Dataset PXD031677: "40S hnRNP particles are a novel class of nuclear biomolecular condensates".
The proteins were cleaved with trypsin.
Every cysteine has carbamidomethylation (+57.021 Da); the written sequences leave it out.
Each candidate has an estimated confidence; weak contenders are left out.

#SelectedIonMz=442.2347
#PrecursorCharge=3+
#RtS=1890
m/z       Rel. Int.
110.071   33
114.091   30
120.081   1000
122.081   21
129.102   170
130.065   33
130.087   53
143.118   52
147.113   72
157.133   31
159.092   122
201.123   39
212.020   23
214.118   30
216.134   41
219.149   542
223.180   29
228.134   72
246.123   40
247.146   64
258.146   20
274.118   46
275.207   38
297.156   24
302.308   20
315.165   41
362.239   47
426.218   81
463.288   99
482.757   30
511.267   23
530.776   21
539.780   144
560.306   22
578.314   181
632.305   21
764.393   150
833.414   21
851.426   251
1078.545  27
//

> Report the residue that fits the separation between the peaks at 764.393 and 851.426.
The gap amounts to 87.033; the matching residue is serine (S) at residue mass 87.032.

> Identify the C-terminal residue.
Lysine, i.e. K.

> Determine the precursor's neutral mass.
1323.682 Da, the result of (m/z minus 1.00728) times 3.

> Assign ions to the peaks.
ion	m/z
y1 +K	147.113
y2 +K	275.207
y3 +S	362.239
y4 +T	463.288
y5 +D	578.314
y6 +W	764.393
y7 +S	851.426
y7^2	426.218
y8^2 +L	482.757
y9^2 +G	511.267
y10 +G	1078.545
y10^2	539.780
b2 +FV	247.146
y1-H2O	129.102
y1-NH3	130.087
y5-H2O	560.306
y7-H2O	833.414
y10-H2O^2	530.776
a2	219.149
int LS	201.123
int VGG	214.118
int SK	216.134
int GGL	228.134
int SW-CO	246.123
int GLS	258.146
int SW	274.118
int GGLS	315.165
imm(F)	120.081
imm(W)	159.092

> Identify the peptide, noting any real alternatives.
1) FVGGLSWDTSKK | near certain, 99%

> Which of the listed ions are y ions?
y1, y2, y3, y4, y5, y6, y7, y8, y9 and y10.

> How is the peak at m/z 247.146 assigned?
m/z 247.146 is identified as b2, representing the first 2 residues (FV), charge 1+.

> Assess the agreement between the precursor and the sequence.
From the calculated m/z, 442.2347, an error of 0.0 ppm follows.

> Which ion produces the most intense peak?
m/z 120.081 is identified as imm(F), representing the immonium ion of phenylalanine.